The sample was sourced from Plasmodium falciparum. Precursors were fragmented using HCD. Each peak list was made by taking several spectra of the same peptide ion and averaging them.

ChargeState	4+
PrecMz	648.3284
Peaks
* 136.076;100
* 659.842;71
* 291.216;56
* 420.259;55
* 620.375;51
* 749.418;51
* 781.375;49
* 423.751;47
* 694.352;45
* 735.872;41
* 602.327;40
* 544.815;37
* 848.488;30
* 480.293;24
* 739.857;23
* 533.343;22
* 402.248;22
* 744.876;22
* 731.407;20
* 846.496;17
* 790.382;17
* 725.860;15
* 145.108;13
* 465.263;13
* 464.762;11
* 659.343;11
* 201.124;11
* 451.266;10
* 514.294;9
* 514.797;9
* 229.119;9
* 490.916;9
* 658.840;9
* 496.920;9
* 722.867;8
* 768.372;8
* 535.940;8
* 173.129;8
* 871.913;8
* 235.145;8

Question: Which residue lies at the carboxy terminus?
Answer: It is lysine (K).

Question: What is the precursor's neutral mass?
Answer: (m/z − 1.00728) × 4 = 2589.284 Da.

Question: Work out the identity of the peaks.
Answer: 291.216 [y1+], 420.259 [y2+], 533.343 [y3+], 620.375 [y4+], 749.418 [y5+], 848.488 [y6+], 846.496 [b6+], 423.751 [b6++], 480.293 [b7++], 544.815 [b8++], 602.327 [b9++], 659.842 [b10++], 739.857 [b11++], 790.382 [b12++], 871.913 [b13++], 402.248 [y2-H2O+], 731.407 [y5-H2O+], 781.375 [b12-H2O++], 173.129 [internal-SL-CO], 201.124 [internal-SL], 229.119 [internal-DI], 136.076 [imm. Y], 145.108 [whole tag]

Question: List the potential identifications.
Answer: [iTRAQ4plex]-GK[iTRAQ4plex]VSADIEDDC[Carbamidomethyl]TYVESLEK[iTRAQ4plex]
Probability: 99%
Lower-ranked matches: none close

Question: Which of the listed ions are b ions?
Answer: b6, b7, b8, b9, b10, b11, b12 and b13.

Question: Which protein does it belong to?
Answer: Inositol-3-phosphate synthase 1 (INO1, Q8I3Y8), residues 422 to 440.

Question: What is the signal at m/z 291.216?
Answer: Peak m/z 291.216 -> y1+: the last residue (K), charge 1+.

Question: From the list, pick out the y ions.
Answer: y1, y2, y3, y4, y5 and y6.